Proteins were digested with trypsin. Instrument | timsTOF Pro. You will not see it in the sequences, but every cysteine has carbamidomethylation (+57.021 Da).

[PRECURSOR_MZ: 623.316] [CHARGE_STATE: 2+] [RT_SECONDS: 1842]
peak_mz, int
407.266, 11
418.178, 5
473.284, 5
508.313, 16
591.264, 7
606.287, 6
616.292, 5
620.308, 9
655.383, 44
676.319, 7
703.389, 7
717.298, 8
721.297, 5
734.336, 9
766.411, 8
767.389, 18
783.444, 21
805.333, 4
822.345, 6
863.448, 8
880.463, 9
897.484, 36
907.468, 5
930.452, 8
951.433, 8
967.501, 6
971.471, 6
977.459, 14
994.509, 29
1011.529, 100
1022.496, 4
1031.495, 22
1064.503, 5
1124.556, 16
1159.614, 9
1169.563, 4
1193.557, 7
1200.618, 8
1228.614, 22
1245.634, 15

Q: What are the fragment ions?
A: 407.266 (y3), 508.313 (y4), 655.383 (y5), 783.444 (y6), 897.484 (y7), 1011.529 (y8), 766.411 (y6-NH3), 880.463 (y7-NH3), 994.509 (y8-NH3), 721.297 (b6-NH3), 822.345 (b7-NH3), 1245.634 (prec)

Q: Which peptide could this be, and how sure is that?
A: SFNNQFTFLK
Confidence: 99%
Alternatives: -

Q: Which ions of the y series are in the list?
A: y3, y4, y5, y6, y7 and y8.

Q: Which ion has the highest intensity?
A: The signal at m/z 1011.529 is annotated y8: the last 8 residues (NNQFTFLK), charge 1+.

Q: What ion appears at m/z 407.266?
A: Peak m/z 407.266 -> y3: the last 3 residues (FLK), charge 1+.